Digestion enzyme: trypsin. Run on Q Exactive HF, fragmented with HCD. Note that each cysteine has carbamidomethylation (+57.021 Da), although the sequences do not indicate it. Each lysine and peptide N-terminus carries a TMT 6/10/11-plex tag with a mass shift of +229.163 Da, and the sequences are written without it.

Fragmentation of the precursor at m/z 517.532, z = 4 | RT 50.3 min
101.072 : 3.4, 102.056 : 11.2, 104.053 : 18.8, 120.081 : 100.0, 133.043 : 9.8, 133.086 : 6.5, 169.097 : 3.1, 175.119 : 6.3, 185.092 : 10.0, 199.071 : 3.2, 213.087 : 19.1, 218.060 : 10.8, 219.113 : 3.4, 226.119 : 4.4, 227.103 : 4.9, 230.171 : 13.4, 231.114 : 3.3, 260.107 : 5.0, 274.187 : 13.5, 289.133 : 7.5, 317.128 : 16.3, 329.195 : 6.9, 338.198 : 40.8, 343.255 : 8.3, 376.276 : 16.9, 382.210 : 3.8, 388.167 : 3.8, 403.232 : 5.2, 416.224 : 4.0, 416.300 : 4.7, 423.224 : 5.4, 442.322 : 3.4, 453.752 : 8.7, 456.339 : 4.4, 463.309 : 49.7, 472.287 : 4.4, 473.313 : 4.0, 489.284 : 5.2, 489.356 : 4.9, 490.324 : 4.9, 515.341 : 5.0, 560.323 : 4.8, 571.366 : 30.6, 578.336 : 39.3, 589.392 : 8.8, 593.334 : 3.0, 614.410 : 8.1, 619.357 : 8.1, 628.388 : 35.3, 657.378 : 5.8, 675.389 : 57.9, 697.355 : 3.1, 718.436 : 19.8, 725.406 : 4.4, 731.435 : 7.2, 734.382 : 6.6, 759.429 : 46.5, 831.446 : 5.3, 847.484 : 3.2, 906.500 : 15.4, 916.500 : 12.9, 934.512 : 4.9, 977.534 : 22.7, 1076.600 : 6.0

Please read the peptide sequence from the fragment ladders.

Neutral precursor mass: 2066.099 Da, from m/z 517.532 at charge 4+.

From a start of water plus a proton (19.018), the y ions read from the C-terminal end:
y1 376.276: +357.258 = K(+229.16)
y2 463.309: +87.033 = S
y3 578.336: +115.027 = D
y4 675.389: +97.053 = P
Delta mass, final y ion to intact peptide (MH+): 1391.72 = a gap, left open

b series | from N-terminus | start H+ (1.007):
b1 343.255: +342.248 = L/I with the terminal +229.16
b2 456.339: +113.084 = L/I
b3 571.366: +115.027 = D
b4 628.388: +57.022 = G
b5 759.429: +131.041 = M
b6 906.500: +147.071 = F
b7 977.534: +71.034 = A
b8 1076.600: +99.066 = V

Joining the ladders at b 1076.600 and y 675.389: 316.12 = a gap that fits C(+57.02) + R (order open)

So far the sequence reads LLDGMFAV<316.12>PDSK, with masses in place of the unread parts. Each L may be isoleucine.

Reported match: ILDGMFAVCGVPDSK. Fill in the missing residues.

316.12 Da is C(+57.02)GV, whose residues add up to 316.121.
Whole peptide: calculated 2066.095 Da, measured 2066.099.

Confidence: firm, 99%
Marked peaks:
- 376.276: y1
- 463.309: y2
- 578.336: y3
- 675.389: y4
- 338.198: y4++
- 343.255: b1
- 456.339: b2
- 571.366: b3
- 628.388: b4
- 759.429: b5
- 906.500: b6
- 977.534: b7
- 1076.600: b8
- 560.323: y3-H2O
- 657.378: y4-H2O
- 329.195: y4-H2O++
- 731.435: a5
- 185.092: internal PD-CO
- 213.087: internal PD
- 218.060: internal CG
- 219.113: internal FA
- 260.107: internal VC
- 317.128: internal VCG
- 388.167: internal AVCG
- 104.053: M immonium
- 120.081: F immonium
- 133.043: C(cam) immonium
- 230.171: intact tag